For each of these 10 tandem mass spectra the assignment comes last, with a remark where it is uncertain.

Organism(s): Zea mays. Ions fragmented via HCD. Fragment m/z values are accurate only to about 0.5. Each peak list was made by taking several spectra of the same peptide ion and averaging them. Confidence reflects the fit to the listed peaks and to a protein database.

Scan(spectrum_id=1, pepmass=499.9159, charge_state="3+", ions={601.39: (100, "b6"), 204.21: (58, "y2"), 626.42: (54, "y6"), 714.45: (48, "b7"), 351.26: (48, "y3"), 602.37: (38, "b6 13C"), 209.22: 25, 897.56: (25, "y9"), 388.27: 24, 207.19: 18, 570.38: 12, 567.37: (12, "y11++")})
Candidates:
1. GGYSHVIASSTSFGK: 90%
Modifications: none; Chemical formula: C66H100N18O22

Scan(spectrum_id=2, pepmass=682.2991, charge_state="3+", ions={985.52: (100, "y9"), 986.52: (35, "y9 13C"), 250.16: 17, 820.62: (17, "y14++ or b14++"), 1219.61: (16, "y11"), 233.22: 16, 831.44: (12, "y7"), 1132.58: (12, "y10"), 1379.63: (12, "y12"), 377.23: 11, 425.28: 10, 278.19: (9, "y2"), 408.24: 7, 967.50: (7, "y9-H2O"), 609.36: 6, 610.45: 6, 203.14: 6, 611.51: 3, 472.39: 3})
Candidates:
1. GANYFIC(cam)SFPGHC(cam)QAGMK: 90%
Modifications: carbamidomethylation on C7 and carbamidomethylation on C13; Chemical formula: C89H129N25O25S3

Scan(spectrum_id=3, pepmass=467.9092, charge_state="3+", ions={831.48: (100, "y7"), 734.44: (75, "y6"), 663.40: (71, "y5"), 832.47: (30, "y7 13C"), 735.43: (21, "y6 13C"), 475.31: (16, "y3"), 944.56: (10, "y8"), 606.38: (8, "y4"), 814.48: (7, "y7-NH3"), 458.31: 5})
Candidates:
1. GGMIVLPAGMYHR: 99%
Modifications: none; Chemical formula: C62H100N18O15S2

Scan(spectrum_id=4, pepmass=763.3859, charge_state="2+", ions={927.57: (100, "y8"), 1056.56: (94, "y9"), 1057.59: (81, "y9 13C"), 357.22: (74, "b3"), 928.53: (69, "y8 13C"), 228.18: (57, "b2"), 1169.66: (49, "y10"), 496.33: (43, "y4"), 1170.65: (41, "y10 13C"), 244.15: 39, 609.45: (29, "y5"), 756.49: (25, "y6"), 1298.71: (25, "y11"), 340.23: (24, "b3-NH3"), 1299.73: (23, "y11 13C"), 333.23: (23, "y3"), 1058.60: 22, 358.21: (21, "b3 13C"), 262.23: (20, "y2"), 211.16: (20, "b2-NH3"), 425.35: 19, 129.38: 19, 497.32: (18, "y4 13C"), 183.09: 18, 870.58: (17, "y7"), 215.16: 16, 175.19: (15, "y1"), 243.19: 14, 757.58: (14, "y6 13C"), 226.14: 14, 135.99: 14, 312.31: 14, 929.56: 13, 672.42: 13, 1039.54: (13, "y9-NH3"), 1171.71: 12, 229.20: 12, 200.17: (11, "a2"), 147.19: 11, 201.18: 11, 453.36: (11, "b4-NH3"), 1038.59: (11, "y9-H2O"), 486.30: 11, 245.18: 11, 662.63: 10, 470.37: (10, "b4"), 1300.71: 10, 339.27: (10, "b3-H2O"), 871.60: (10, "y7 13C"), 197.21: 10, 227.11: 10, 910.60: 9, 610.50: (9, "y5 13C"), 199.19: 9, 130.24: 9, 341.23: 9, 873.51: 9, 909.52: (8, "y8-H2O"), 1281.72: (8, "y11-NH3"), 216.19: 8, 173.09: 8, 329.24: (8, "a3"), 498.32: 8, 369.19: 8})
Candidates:
1. INELEGNFIYASR: 99%
Modifications: none; Chemical formula: C68H104N18O22

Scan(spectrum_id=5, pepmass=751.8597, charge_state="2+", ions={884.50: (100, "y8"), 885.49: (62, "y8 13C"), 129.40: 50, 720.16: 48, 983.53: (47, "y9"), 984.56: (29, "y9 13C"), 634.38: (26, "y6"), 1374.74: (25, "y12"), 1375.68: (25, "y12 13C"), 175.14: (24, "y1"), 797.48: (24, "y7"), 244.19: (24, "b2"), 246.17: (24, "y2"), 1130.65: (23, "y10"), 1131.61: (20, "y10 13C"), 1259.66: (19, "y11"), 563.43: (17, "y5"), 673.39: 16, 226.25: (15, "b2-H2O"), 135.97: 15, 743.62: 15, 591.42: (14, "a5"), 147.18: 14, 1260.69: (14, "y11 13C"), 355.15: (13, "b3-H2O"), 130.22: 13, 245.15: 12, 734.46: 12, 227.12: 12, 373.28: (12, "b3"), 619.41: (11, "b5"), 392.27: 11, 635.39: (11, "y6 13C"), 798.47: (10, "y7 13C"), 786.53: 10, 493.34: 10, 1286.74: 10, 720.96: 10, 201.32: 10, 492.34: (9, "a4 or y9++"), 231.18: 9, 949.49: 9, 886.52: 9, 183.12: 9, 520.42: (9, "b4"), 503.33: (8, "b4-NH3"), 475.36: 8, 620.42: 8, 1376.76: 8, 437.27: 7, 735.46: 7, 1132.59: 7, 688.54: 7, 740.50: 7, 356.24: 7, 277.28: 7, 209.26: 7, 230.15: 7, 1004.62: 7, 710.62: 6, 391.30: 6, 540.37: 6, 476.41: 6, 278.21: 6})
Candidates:
1. KDEFVSYASTEAR: 99%
Modifications: none; Chemical formula: C65H99N17O24

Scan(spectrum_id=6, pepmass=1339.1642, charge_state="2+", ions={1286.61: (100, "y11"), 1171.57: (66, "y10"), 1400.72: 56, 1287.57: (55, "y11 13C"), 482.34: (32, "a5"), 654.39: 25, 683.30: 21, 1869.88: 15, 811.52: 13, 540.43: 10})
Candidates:
1. ILPEGIGEVQEIIDMC(cam)DYAVGLSR: 60%

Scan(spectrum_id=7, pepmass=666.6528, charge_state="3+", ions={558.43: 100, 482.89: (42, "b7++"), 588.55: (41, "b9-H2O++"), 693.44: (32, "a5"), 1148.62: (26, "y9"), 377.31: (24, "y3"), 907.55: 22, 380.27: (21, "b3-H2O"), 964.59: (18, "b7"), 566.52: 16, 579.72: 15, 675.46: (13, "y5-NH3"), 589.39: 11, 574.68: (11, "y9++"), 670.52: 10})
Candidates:
1. HLFHWENQTIEWAMR: 60%

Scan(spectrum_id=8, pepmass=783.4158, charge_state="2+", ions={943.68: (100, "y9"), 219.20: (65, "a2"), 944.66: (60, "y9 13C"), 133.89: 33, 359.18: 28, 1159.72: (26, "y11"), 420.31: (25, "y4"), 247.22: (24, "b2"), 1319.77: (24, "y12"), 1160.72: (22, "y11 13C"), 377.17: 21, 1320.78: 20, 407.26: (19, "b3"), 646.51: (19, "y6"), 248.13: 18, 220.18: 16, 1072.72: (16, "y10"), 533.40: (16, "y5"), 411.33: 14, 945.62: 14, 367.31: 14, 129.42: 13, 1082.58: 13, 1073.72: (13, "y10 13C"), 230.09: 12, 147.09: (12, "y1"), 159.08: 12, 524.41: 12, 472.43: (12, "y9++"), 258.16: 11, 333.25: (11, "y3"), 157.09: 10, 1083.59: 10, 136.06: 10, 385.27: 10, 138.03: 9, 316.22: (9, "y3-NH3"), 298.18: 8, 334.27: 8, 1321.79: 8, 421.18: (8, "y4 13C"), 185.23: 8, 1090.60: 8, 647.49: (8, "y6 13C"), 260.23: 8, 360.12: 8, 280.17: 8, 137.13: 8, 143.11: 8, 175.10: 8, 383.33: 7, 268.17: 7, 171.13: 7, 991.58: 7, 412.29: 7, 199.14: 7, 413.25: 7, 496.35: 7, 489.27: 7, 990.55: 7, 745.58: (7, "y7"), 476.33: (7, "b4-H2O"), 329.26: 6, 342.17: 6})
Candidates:
1. FVC(cam)SEPTVLISSVK: 99%
Modifications: carbamidomethylation on C3; Chemical formula: C70H116N16O22S

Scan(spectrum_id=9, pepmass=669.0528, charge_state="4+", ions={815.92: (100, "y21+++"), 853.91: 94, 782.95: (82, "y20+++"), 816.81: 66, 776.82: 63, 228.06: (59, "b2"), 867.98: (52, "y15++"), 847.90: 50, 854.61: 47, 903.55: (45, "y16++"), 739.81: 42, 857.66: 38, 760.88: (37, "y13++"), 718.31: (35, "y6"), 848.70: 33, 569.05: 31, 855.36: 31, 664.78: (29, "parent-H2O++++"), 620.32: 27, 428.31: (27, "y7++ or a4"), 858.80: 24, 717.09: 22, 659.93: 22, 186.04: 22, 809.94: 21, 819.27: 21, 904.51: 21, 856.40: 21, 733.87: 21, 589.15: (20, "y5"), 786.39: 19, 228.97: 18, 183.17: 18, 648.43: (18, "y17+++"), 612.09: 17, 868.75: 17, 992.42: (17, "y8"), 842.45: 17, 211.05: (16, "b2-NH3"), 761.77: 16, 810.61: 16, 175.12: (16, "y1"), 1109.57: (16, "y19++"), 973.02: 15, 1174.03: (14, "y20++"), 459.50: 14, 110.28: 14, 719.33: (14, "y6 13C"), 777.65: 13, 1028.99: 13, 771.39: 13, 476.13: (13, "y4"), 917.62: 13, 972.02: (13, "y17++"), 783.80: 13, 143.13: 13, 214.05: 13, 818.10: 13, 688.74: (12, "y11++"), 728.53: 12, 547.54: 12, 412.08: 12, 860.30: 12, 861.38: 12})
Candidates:
1. INVEC(cam)N(deam)HATLSGHSC(cam)HHELETAR: 95%
Modifications: carbamidomethylation on C5, deamidation on N6 and carbamidomethylation on C15; Chemical formula: C108H169N37O39S2

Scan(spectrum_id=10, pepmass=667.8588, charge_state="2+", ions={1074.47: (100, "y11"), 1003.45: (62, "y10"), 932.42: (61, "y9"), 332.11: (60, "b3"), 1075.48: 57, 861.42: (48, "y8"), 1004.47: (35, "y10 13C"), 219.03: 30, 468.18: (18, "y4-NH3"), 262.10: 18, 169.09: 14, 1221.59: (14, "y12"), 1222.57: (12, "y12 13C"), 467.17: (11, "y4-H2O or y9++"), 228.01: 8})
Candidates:
1. IFAAADGFGQPLK: 99%
Modifications: none; Chemical formula: C63H95N15O17